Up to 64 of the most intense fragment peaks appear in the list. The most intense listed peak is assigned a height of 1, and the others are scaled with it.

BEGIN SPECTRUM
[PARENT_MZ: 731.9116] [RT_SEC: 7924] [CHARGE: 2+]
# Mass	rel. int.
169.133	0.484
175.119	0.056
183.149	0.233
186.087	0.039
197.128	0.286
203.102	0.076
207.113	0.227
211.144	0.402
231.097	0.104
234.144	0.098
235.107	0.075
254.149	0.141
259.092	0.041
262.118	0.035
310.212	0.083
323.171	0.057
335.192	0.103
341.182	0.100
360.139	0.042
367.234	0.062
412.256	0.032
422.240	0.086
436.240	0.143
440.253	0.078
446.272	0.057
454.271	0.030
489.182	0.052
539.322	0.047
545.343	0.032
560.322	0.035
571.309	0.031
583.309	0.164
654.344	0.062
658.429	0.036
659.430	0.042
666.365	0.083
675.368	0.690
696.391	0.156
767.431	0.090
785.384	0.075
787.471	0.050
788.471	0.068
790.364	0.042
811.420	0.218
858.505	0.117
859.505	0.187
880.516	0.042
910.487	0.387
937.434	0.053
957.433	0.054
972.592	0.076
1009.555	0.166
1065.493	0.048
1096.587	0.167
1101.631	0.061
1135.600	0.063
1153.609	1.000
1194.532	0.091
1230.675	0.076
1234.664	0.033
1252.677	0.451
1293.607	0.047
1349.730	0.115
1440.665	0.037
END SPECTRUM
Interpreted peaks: 234.144: y2 +SK, 335.192: y3 +T, 436.240: y4 +T, 583.309: y5 +F, 696.391: y6 +I, 811.420: y7 +D, 910.487: y8 +V, 1009.555: y9 +V, 1096.587: y10 +S, 1153.609: y11 +G, 1252.677: y12 +V, 1349.730: y13 +P, 675.368: y13 2+, 211.144: b2 +IP, 310.212: b3 +V, 367.234: b4 +G, 767.431: b8, 880.516: b9 +I, 1135.600: y11-H2O, 1234.664: y12-H2O, 666.365: y13-H2O 2+, 183.149: a2, 169.133: int PV-CO, 197.128: int PV, 203.102: int TT, 254.149: int PVG, 341.182: int PVGS, 440.253: int PVGSV, 539.322: int PVGSVV
Leading candidate: IPVGSVVDIFTTSK (very strong, 99%)
PTMs: none; Chemical formula: C67H111N15O21; Calculated monoisotopic mass: 1461.8079 Da; Precursor error: +0.5 ppm; Share of listed intensity explained: 73%; Bonds covered: 12 of 13; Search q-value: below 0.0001; Protein match: Cytochrome c oxidase subunit II (coxB2, O67936); Position in protein: 15-28; Order not shown by the fragments: S13-K14
Apparently also in the isolation window: TEEEIAELVGLTR (2+), giving 175.119: y1, 231.097: b2, 360.139: b3, 446.272: y4, 489.182: b4, 545.343: y5, 658.429: y6, 787.471: y7, 858.505: y8

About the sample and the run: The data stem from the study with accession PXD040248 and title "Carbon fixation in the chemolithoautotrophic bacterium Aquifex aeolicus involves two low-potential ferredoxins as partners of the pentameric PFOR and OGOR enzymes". The sample analysed here came from Aquifex aeolicus. The sample: strain: VF5; material: cells; medium: SME mineral medium with thiosulfate under H2/CO2; time: late exponential phase; extract: total protein extract (5% SDS), S-Trap digestion. Proteolysis was carried out with trypsin. Acquisition details: instrument Q Exactive, fragmentation HCD.